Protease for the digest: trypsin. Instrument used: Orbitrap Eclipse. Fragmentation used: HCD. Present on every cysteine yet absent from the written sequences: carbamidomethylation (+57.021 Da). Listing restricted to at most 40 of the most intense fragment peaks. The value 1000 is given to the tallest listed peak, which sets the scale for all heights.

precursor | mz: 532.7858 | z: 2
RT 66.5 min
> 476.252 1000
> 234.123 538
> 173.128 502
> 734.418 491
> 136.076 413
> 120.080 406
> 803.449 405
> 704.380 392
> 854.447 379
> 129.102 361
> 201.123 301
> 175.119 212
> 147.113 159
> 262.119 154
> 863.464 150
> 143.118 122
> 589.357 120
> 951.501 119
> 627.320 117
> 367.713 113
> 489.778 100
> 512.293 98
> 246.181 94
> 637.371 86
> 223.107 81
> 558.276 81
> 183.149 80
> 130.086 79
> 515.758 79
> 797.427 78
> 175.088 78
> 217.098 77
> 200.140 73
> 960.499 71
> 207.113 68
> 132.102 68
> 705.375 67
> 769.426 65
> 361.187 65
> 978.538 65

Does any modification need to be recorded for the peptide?
The answer is no.

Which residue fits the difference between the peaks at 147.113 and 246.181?
Observed 99.068, residue mass 99.068, matched to valine (V).

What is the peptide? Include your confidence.
#1 NFVDTEIVK, high, 99%

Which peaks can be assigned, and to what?
Imm-F 120.080; y1-H2O 129.102; y1-NH3 130.086; y1 147.113; a2 234.123; y2 246.181; b2 262.119; b3 361.187; y5 589.357; y6 704.380; y7 803.449